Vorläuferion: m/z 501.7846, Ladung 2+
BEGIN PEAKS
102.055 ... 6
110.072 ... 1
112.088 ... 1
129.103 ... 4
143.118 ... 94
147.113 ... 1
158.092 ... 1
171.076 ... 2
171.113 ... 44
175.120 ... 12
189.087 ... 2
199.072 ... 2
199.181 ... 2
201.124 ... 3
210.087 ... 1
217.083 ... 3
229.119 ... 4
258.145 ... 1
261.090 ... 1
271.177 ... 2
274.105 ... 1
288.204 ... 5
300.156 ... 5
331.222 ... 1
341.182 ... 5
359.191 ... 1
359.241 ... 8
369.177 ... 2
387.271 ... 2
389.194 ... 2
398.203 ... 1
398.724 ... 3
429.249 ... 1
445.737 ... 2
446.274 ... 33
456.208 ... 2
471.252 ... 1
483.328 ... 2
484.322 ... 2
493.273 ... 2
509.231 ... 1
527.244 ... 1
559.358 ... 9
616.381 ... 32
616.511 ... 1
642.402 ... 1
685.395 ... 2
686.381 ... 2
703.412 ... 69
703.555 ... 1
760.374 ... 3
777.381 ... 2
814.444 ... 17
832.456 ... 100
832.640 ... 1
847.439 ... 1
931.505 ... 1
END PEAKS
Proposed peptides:
1. AVESGLSALR, high, 99%
Modifications: none
Chemical formula: C42H75N13O15
Theoretical neutral mass: 1001.5506 Da
Intensity explained: 90%
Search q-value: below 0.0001
Peak assignments:
175.120,y1+
288.204,y2+
359.241,y3+
446.274,y4+
559.358,y5+
616.381,y6+
703.412,y7+
832.456,y8+
171.113,b2+
300.156,b3+
158.092,y1-NH3+
271.177,y2-NH3+
429.249,y4-NH3+
685.395,y7-H2O+
686.381,y7-NH3+
814.444,y8-H2O+
369.177,b4-H2O+
143.118,a2+
493.273,prec-NH3++
189.087,int. ES-CO
199.072,int. ES-H2O
201.124,int. LS
217.083,int. ES
229.119,int. VE
258.145,int. SGL
274.105,int. ESG
102.055,Imm-E
112.088,Imm-R-NH3

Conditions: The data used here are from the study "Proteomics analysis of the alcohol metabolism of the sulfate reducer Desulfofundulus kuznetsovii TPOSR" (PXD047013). Sample origin: Desulfofundulus sp. TPOSR. Conditions of this sample: strain: TPOSR (DSM 110707); genome: GCF_011393055.1; material: cells; treatment: lactate (20 mM) as electron donor; time: mid-exponential phase. Proteolysis: trypsin. Instrument and fragmentation method: Orbitrap Exploris 480, HCD.